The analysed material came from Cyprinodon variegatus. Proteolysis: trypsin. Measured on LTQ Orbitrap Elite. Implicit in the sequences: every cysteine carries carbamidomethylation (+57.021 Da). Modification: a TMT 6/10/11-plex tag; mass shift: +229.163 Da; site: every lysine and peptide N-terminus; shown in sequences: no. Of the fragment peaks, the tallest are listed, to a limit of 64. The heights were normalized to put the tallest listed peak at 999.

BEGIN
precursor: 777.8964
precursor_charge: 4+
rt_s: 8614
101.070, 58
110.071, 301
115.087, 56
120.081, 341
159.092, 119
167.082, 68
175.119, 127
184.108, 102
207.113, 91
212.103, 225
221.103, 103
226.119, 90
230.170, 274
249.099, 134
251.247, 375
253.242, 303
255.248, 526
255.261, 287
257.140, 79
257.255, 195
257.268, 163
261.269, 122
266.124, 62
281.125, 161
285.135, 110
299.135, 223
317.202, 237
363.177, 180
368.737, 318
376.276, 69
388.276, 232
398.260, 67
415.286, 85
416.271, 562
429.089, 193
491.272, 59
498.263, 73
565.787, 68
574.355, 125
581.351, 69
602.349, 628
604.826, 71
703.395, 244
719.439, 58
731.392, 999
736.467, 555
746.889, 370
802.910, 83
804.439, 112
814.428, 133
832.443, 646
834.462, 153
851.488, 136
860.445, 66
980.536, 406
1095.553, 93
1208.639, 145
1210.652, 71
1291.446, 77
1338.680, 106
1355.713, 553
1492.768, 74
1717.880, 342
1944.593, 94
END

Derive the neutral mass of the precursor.
(m/z − 1.00728) × 4 = 3107.556 Da.

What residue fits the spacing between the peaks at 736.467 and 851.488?
A gap of 115.021 fits asparagine (N) with deamidation, residue mass 115.027.

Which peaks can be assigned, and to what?
175.119 = y1 +R | 736.467 = y4 +GKF | 368.737 = y4^2 | 851.488 = y5 +N(deam) | 980.536 = y6 +E | 1095.553 = y7 +D | 1208.639 = y8 +L | 604.826 = y8^2 | 1355.713 = y9 +F | 1492.768 = y10 +H | 746.889 = y10^2 | 498.263 = y10^3 | 1717.880 = y12 +PQ | 317.202 = b1 +S | 416.271 = b2 +V | 602.349 = b3 +W | 731.392 = b4 +E | 832.443 = b5 +T | 719.439 = y4-17 | 834.462 = y5-17 | 1338.680 = y9-17 | 398.260 = b2-18 | 814.428 = b5-18 | 388.276 = a2 | 574.355 = a3 | 703.395 = a4 | 184.108 = PN-28 internal | 212.103 = PN internal | 226.119 = PQ internal | 257.140 = HF-28 internal | 266.124 = QH internal | 281.125 = PNS-18 internal | 285.135 = HF internal | 299.135 = PNS internal | 363.177 = PQH internal | 415.286 = GK internal | 101.070 = imm Q | 110.071 = imm H | 120.081 = imm F | 159.092 = imm W | 230.170 = whole tag

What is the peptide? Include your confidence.
1) SVWETPNSFNPQHFLDEN(deam)GKFR, high, 99%

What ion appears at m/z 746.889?
At m/z 746.889 the ion is y10^2, which denotes the last 10 residues (HFLDENGKFR), charge 2+.